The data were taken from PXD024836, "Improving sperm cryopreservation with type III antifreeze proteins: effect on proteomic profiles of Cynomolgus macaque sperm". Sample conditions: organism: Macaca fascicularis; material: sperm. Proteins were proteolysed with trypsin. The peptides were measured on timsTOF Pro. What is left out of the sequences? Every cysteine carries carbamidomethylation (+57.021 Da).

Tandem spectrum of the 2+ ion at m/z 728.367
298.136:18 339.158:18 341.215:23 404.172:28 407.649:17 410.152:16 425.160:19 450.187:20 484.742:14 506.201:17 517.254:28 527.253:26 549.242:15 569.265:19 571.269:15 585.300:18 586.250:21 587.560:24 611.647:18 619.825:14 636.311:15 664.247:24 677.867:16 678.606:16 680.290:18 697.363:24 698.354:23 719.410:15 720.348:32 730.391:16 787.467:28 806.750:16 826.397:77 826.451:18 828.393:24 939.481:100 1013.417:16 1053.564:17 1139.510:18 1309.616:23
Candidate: SSTQILEHQDAVK 0.99
Modifications: none; Formula: C61H102N18O23; Intensity explained: 32%; Cleavages seen: 6 of 12; Peptide ends: one end was not made by the enzyme; Residues the ladder does not order: S1-Q4, H8-D10, A11-V12
Marked peaks: 404.17 = b4, 517.25 = b5, 697.36 = y6, 826.40 = y7, 939.48 = y8, 1139.51 = b10, 1309.62 = b12